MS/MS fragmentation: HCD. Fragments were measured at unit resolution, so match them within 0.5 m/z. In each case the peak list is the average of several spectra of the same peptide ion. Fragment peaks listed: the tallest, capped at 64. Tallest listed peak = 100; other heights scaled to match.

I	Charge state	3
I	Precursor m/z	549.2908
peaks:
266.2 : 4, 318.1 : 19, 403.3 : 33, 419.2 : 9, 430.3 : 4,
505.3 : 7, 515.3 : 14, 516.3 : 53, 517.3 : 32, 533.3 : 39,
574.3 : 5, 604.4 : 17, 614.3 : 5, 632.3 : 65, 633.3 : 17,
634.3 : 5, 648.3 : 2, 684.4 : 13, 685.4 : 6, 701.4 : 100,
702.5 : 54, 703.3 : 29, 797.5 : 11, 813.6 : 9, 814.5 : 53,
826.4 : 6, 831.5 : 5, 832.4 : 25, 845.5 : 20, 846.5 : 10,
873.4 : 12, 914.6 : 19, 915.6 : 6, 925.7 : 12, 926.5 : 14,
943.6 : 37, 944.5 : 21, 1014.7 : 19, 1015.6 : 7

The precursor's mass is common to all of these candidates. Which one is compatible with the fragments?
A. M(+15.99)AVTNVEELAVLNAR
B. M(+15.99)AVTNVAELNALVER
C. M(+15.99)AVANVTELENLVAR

M(+15.99)AVTNVAELNALVER, option B.

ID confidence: 99%
Identified fragments: 403.3 y3+ | 516.3 y4+ | 701.4 y6+ | 814.5 y7+ | 943.6 y8+ | 1014.7 y9+ | 318.1 b3+ | 419.2 b4+ | 533.3 b5+ | 632.3 b6+ | 832.4 b8+ | 684.4 y6-NH3+ | 797.5 y7-NH3+ | 926.5 y8-NH3+ | 515.3 b5-H2O+ | 505.3 a5+ | 604.4 a6+ | 633.3 b6+ isotope | 702.5 y6+ isotope | 944.5 y8+ isotope | 1015.6 y9+ isotope